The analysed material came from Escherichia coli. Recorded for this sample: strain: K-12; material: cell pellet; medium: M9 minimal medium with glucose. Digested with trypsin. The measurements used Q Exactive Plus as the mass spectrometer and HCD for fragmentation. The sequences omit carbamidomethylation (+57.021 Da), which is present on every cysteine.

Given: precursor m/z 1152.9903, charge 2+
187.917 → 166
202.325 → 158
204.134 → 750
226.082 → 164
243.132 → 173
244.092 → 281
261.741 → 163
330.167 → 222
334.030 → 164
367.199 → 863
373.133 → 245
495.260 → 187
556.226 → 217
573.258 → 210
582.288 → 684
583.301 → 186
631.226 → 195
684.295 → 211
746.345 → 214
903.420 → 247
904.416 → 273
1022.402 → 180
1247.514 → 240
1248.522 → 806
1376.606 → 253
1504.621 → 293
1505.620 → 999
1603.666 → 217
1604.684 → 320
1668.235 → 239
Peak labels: y2 +GK 204.134, y3 +Y 367.199, y4 +Q 495.260, y5 +S 582.288, y8 +GTY 903.420, y11 +NDD 1247.514, y13 +EQ 1504.621, y14 +V 1603.666, b3 +TDI 330.167, b5 +EN 573.258, b5-NH3 556.226, b6-H2O 684.295, EN-H2O internal 226.082, IE internal 243.132, EN internal 244.092, ENE internal 373.133, y8 isotope 904.416
Peptide: TDIENEVEQNDDGTYSQYGK
Chance of being right: 0.99
Other possibilities: none
Mods: none
Formula: C95H141N25O42
Monoisotopic mass: 2303.9666 Da
Mass error: -0.2 ppm
Explained intensity: 58%
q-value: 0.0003
Organism: Escherichia coli
Observed mass: 2303.966 Da
Order taken from the database: T1-I3, E4-N5, E8-Q9, N10-D12, G13-Y15, G19-K20